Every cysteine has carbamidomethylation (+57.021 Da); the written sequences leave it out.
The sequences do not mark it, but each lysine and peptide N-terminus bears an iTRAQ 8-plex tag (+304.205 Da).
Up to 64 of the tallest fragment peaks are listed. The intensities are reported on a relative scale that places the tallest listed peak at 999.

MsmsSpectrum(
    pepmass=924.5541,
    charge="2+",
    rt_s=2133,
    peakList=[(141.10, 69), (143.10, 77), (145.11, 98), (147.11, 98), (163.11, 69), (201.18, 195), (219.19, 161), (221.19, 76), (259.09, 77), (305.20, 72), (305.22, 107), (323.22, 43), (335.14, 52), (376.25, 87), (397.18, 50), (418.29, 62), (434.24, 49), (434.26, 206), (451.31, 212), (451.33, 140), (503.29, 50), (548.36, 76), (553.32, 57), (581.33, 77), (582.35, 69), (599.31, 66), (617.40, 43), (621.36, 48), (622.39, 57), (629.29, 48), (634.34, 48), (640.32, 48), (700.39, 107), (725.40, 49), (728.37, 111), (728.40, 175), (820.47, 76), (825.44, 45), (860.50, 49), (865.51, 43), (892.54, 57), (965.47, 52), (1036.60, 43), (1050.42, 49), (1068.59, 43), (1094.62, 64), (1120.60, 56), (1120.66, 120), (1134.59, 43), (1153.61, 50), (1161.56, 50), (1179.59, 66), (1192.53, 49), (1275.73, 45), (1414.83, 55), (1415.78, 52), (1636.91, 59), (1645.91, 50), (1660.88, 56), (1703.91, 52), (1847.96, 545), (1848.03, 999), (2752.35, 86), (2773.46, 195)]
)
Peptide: EFFPVATGLMK
Certainty: secure, 99%
Next best: none close
Modified residues: only the fixed ones
Molecular formula: C73[13C]14H138N18[15N]2O21S
Monoisotopic mass: 1847.0477 Da
Error: +24.9 ppm
Matched intensity: 35%
Bond coverage: 7 of 10
Residues the ladder does not order: V5-G8
Annotation: 434.26 is b1, 451.31 is y1, 553.32 is a2, 581.33 is b2, 582.35 is y2, 700.39 is a3, 728.40 is b3, 825.44 is b4, 1120.66 is y8, 1153.61 is b8, 1414.83 is y10, 1848.03 is precursor

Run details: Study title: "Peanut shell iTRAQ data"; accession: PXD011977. The sample comes from Arachis hypogaea. Recorded for this sample: run type: fraction series; material: shell; extract: high-pH reversed-phase peptide fraction; itraq channels: mixed treatment conditions. The peptides result from digestion with trypsin. For these measurements the instrument was TripleTOF 5600.